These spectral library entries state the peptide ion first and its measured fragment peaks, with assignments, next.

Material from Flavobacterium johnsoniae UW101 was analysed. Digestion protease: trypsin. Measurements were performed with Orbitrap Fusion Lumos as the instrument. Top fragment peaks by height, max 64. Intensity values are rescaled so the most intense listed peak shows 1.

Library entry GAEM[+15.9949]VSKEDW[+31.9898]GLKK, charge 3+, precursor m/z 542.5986
138.747 : 0.11
147.112 : 0.30 <y(1)>
184.507 : 0.11
185.231 : 0.14
204.315 : 0.11
205.677 : 0.13
223.160 : 0.29 <y(4) 2+>
247.110 : 0.15 <int(M[+15.9949]V)>
258.108 : 0.21 <b(3)>
259.075 : 0.24
275.208 : 0.46 <y(2)>
291.403 : 0.14
445.313 : 1.00 <y(4)>
486.795 : 0.33
503.591 : 0.17
533.301 : 0.14
561.792 : 0.20 <y(9) 2+>
562.293 : 0.25 <y(9) 2+ isotope>
611.330 : 0.22 <y(10) 2+>
612.910 : 0.14
663.384 : 0.21 <y(5)>
676.335 : 0.20 <y(11)-NH3 2+>
678.270 : 0.18
684.844 : 0.28 <y(11) 2+>
708.367 : 0.21
708.864 : 0.21
740.362 : 0.17 <y(12)-H2O 2+>
740.866 : 0.23 <y(12)-H2O 2+ isotope>
844.487 : 0.30
1084.533 : 0.15
Assignment confidence: 0.90

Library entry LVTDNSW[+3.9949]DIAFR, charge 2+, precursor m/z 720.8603
128.106 : 0.05
129.102 : 0.12
129.706 : 0.05
134.510 : 0.04
136.075 : 0.07
137.302 : 0.04
147.113 : 0.05
171.076 : 0.07
171.717 : 0.05
171.938 : 0.05
173.128 : 0.09 <int(VT-CO)>
175.119 : 0.13 <y(1)>
185.165 : 0.97 <a(2)>
201.124 : 0.07 <int(VT)>
202.082 : 0.49 <int(NS)>
212.069 : 0.05
213.160 : 0.47 <b(2)>
260.140 : 0.20
286.140 : 0.07
288.135 : 0.27
304.901 : 0.06
322.188 : 0.11 <y(2)>
331.124 : 0.09 <int(TDN)>
333.123 : 0.13
340.128 : 0.09
357.156 : 0.33
375.166 : 0.12
393.226 : 0.23 <y(3)>
466.231 : 0.09
469.133 : 0.06
506.309 : 0.45 <y(4)>
621.336 : 0.19 <y(5)>
683.373 : 0.39
735.373 : 0.08
794.379 : 0.11 <y(6)-NH3>
811.412 : 0.25 <y(6)>
898.443 : 0.35 <y(7)>
906.485 : 0.08
943.549 : 0.20
952.512 : 0.58
979.454 : 0.09
995.453 : 0.07 <y(8)-NH3>
1007.550 : 0.11
1008.549 : 0.14
1012.486 : 0.48 <y(8)>
1042.617 : 0.11
1043.456 : 0.13
1127.511 : 0.43 <y(9)>
1210.551 : 0.09 <y(10)-H2O>
1211.534 : 0.20 <y(10)-NH3>
1228.560 : 1.00 <y(10)>
1327.626 : 0.11 <y(11)>
1374.363 : 0.07
Assignment confidence: 0.90